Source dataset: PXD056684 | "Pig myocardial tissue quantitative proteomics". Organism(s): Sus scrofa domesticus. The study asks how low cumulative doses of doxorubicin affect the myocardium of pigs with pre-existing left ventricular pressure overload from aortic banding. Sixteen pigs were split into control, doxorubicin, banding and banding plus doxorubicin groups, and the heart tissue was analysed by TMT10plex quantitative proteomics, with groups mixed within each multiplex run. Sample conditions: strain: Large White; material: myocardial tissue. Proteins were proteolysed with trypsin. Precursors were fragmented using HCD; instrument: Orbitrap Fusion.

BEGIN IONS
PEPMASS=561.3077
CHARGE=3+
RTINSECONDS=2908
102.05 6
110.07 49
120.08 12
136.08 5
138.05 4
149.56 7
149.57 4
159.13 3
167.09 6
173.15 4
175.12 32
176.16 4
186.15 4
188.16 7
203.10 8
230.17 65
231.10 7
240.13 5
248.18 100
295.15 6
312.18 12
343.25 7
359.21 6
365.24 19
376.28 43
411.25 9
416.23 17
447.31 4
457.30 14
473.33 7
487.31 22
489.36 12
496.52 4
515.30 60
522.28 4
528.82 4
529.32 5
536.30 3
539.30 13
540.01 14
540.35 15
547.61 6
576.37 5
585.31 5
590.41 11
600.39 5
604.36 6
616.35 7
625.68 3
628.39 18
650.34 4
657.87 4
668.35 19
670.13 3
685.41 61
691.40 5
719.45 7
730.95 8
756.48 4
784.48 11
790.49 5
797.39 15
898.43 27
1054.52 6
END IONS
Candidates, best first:
  (+229.16)-EGVIGVTEEQVHR	high
PTMs: a TMT 6/10/11-plex tag on the N-terminus; Chemical formula: C69[13C]4H121N20[15N]O24; Calculated mass: 1680.8998 Da; Bonds covered: 12 of 12; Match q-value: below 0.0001; Source protein: Sad1 and UNC84 domain containing 2 (SUN2, A0A0B8RT38); Location: 531-543; Taxon: Sus scrofa; Precursor neutral mass: 1680.901 Da; Order not shown by the fragments: none
Peaks accounted for:
230.17: intact tag
685.41: b5
515.30: b3
110.07: immonium H
175.12: y1
898.43: y7
487.31: a3
668.35: y5
628.39: b4
416.23: b2
797.39: y6
539.30: y4
312.18: y2
784.48: b6
411.25: y3
203.10: internal TE-CO
231.10: internal TE
102.05: immonium E
359.21: b1
1054.52: y9
295.15: y2-NH3
600.39: a4
522.28: y4-NH3
756.48: a6
650.34: y5-H2O